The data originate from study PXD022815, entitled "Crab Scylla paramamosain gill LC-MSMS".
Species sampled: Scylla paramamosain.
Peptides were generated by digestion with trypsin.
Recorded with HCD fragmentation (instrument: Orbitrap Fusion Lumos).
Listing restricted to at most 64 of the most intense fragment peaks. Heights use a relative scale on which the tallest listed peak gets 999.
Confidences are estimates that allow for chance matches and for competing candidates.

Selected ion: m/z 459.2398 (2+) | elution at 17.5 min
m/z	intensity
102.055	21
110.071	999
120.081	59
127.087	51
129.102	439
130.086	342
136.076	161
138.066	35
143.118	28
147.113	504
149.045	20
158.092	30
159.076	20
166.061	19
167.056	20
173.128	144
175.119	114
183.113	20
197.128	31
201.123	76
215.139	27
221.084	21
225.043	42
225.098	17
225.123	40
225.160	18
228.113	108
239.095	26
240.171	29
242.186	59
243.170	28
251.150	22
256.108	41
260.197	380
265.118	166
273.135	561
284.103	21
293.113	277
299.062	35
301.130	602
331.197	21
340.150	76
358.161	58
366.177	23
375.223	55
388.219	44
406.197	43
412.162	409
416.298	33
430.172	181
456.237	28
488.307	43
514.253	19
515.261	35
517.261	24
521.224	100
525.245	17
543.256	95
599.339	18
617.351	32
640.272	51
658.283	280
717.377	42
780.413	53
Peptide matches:
1) HYELDLK 99%
Elemental formula: C42H64N10O13 | Monoisotopic mass: 916.4654 Da | Mass error: -0.4 ppm | Share of listed intensity explained: 82% | Bond coverage: 6 of 6 | Measured neutral mass: 916.465 Da
Assigned peaks: 102.055 = E immonium, 110.071 = H immonium, 129.102 = y1-H2O, 130.086 = y1-NH3, 136.076 = Y immonium, 147.113 = y1, 242.186 = y2-H2O, 243.170 = y2-NH3, 260.197 = y2, 265.118 = YE-CO internal, 273.135 = a2, 293.113 = YE internal, 301.130 = b2, 340.150 = ELD-H2O internal, 358.161 = ELD internal, 375.223 = y3, 406.197 = YEL internal, 412.162 = b3-H2O, 430.172 = b3, 488.307 = y4, 515.261 = a4, 521.224 = YELD internal, 525.245 = b4-H2O, 543.256 = b4, 599.339 = y5-H2O, 617.351 = y5, 640.272 = b5-H2O, 658.283 = b5, 780.413 = y6